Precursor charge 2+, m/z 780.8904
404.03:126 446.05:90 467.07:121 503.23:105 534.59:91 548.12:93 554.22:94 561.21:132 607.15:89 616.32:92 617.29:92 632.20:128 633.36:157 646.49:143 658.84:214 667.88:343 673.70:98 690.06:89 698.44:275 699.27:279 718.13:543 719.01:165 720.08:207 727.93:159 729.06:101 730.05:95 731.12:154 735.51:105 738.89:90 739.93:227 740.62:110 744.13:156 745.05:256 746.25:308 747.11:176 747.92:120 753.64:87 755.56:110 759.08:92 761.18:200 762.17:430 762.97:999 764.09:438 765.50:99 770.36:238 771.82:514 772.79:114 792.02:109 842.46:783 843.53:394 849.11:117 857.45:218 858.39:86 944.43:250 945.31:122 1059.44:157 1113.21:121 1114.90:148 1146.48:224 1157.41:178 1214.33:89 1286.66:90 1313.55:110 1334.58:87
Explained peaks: precursor-H2O++ 771.82, y13++ 667.88, y9+ 944.43, y11+ 1146.48, y8+ 857.45, b11+ 1157.41, y10+ 1059.44, y6+ 632.20, y4+ 404.03, y9+ 13C 945.31, y5+ 503.23, b12+ 1286.66, y13+ 1334.58, y8+ 13C 858.39
Call: IITSSDSPQEVEAGK, 99%
Calculated mass: 1559.7679 Da
Error: -1.0 ppm
Bonds covered: 9 of 14
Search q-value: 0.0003
Precursor neutral mass: 1559.766 Da

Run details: enzyme=trypsin. Acquired with CID fragmentation. Expect fragment mass errors of up to 0.5 m/z.